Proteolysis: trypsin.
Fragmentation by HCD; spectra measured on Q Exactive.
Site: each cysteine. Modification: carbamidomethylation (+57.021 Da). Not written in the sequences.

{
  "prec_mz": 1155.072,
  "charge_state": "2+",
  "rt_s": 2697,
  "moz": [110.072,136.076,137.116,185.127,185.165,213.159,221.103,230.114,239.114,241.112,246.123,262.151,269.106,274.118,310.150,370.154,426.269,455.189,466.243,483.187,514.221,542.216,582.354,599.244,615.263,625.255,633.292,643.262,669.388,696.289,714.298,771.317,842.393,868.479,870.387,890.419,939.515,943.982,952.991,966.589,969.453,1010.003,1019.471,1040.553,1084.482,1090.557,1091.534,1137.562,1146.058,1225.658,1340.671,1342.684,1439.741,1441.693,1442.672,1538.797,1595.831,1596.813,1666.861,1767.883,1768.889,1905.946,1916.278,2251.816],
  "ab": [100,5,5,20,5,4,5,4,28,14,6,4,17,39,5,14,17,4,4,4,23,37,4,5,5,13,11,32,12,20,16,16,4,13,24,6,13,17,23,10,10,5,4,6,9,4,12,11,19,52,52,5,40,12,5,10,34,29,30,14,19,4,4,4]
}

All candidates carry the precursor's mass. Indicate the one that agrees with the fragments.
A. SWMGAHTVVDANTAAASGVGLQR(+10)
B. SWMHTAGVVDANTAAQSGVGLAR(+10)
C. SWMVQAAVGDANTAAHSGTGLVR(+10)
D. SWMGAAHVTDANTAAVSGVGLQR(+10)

B; SWMHTAGVVDANTAAQSGVGLAR(+10). Count the b and y ions that match: 16 for A, 22 for B, 3 for C and 5 for D.

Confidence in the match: firm, 99%
Peak labels: 110.07 immonium H; 185.13 y1; 221.10 internal HT-H2O; 230.11 internal TAG; 239.11 internal HT; 241.11 internal MH-CO; 246.12 a2; 269.11 internal MH; 274.12 b2; 310.15 internal HTA; 370.15 internal MHT; 426.27 y4; 514.22 a4; 542.22 b4; 582.35 y6; 615.26 a5; 625.26 b5-H2O; 643.26 b5; 669.39 y7; 696.29 b6-H2O; 714.30 b6; 771.32 b7; 842.39 a8; 868.48 y9; 870.39 b8; 939.52 y10; 943.98 y20-H2O++; 952.99 y20++; 969.45 b9; 1010.00 y21-NH3++; 1040.55 y11; 1084.48 b10; 1137.56 y12-NH3; 1146.06 parent-H2O++; 1225.66 y13; 1340.67 y14; 1439.74 y15; 1538.80 y16; 1595.83 y17; 1666.86 y18; 1767.88 y19; 1768.89 y19 isotope